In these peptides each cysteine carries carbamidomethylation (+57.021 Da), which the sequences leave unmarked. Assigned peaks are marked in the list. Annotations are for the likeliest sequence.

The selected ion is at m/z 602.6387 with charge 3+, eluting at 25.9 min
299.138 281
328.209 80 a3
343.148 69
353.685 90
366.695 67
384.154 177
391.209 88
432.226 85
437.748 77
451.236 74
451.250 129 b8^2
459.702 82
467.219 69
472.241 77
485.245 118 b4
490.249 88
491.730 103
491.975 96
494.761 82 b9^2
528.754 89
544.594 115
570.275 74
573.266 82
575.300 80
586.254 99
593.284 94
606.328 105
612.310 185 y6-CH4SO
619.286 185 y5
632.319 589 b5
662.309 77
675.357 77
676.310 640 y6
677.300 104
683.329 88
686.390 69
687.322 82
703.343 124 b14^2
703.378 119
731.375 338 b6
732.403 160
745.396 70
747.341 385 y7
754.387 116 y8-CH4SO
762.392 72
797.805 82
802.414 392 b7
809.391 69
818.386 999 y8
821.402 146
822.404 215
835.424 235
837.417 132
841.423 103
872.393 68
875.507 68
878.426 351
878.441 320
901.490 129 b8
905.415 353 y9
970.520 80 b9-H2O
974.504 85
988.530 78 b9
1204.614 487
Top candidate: ARQEFVAVSAAGM(+15.99)APER (confident, 99%)
Chemical formula: C76H124N24O25S; Precursor mass error: +2.9 ppm; Backbone bonds with an ion: 10 of 16

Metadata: Species: Caulobacter vibrioides NA1000. The sample: strain: NA1000; material: whole cells. enzyme=trypsin. Spectra from timsTOF Pro.